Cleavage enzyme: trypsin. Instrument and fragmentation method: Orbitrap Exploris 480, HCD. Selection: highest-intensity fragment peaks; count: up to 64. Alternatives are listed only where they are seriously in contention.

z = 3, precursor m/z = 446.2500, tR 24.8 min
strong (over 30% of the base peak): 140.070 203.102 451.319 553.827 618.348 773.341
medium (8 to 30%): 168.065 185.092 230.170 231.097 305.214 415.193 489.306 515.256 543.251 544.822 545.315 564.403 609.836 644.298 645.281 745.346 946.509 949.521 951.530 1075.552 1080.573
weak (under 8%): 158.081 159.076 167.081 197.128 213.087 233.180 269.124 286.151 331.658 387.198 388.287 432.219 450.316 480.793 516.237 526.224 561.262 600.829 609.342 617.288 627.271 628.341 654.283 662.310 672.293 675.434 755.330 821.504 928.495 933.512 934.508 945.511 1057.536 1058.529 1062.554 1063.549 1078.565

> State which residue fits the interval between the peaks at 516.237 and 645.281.
Measured gap 129.044 versus residue mass 129.043: a match to glutamate (E).

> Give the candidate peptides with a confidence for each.
TEEREQIK[+304.2071] [99%]

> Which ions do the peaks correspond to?
203.102 a2; 213.087 b2-H2O; 231.097 b2; 286.151 int. ER; 305.214 cleaved tag; 415.193 int. EER; 451.319 y1; 480.793 y5-NH3++; 489.306 y5++; 516.237 b4; 543.251 int. EREQ; 544.822 y6-H2O++; 545.315 y6-NH3++; 553.827 y6++; 564.403 y2; 609.342 y7-H2O++; 609.836 y7-NH3++; 617.288 a5; 618.348 y7++; 627.271 b5-H2O; 645.281 b5; 675.434 y3-NH3; 745.346 a6; 755.330 b6-H2O; 773.341 b6; 821.504 y4

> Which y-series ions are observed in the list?
y1, y2, y4, y5, y6 and y7.

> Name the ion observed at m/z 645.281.
For m/z 645.281, the assignment is b5: the first 5 residues (TEERE), charge 1+.

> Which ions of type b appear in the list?
b2, b4, b5 and b6.